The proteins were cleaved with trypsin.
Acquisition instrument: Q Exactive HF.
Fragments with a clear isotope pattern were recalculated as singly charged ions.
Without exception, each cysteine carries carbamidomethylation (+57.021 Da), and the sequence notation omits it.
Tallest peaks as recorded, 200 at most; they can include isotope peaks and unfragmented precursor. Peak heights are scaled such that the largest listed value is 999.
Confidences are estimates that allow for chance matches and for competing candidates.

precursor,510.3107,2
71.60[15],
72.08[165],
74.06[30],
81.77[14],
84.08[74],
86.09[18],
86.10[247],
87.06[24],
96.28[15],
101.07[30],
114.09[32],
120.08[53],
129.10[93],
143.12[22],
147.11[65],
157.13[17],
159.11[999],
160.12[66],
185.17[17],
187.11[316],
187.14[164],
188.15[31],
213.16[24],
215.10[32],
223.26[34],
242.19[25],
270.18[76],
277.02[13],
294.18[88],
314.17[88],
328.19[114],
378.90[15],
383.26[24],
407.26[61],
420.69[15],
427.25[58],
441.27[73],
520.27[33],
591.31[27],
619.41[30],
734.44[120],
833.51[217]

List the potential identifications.
SVVDVLLFK
Certainty: 0.99

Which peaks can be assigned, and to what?
147.11  y1
294.18  y2
407.26  y3
619.41  y5
734.44  y6
833.51  y7
187.11  b2
129.10  y1-H2O
159.11  a2
185.17  internal VL-CO
213.16  internal VL
215.10  internal VD
314.17  internal VVD
328.19  internal DVL
427.25  internal VDVL
441.27  internal DVLL
72.08  V immonium
84.08  K-NH3 immonium
86.10  L/I immonium
120.08  F immonium
160.12  a2 M+1

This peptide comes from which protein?
NADH-ubiquinone oxidoreductase 14.8 kDa subunit (BJF96_g1619, A0A2J8CN66), residues 70 to 78.

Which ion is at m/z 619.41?
m/z 619.41 is identified as y5, representing the last 5 residues (VLLFK), charge 1+.

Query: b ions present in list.
b2.